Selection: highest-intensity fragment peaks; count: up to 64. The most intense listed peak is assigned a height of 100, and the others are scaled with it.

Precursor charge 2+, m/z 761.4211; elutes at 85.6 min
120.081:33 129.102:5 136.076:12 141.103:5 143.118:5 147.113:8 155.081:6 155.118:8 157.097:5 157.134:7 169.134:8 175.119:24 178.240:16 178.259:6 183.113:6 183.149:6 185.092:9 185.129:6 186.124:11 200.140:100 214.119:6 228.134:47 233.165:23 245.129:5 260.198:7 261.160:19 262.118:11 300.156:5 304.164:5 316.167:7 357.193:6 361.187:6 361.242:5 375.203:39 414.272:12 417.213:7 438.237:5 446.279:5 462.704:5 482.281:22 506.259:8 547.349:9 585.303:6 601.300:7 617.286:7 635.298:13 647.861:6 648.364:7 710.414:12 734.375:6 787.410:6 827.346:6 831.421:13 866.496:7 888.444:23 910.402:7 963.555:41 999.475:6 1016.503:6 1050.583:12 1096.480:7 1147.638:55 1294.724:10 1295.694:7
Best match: NIFPSPGVYSVTLK [99%]
Chemical formula: C72H112N16O20
Calculated mass: 1520.8239 Da
Intensity explained: 65%
Cleavages seen: 10 of 13
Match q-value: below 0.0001
Measured neutral mass: 1520.828 Da
Residues the ladder does not order: N1-I2, G7-V8, S10-V11
Annotated peaks: 200.140 (a2), 1147.638 (y11), 228.134 (b2), 963.555 (y9), 375.203 (b3), 120.081 (imm F), 233.165 (internal-IF-CO), 482.281 (y9++), 261.160 (internal-IF), 1050.583 (y10), 136.076 (imm Y), 710.414 (y6), 1294.724 (y12), 185.092 (internal-PS), 547.349 (y5), 147.113 (y1), 260.198 (y2), 866.496 (y8), 417.213 (internal-PGVY), 601.300 (internal-PSPGVY), 648.364 (y12++ isotope), 647.861 (y12++), 155.081 (internal-PG), 357.193 (b3-H2O), 129.102 (y1-H2O), 438.237 (internal-PSPGV), 245.129 (internal-FP), 157.097 (internal-GV), 361.242 (y3)

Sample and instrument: Species sampled: Moorella thermoacetica ATCC 39073. Proteomics of the Moorella thermoacetica-CdS photosynthetic biohybrid system, aiming to clarify electron transport, CO2 fixation and energy production. The enzyme used for digestion was trypsin. MS instrument: Orbitrap Fusion Lumos | fragmentation: HCD.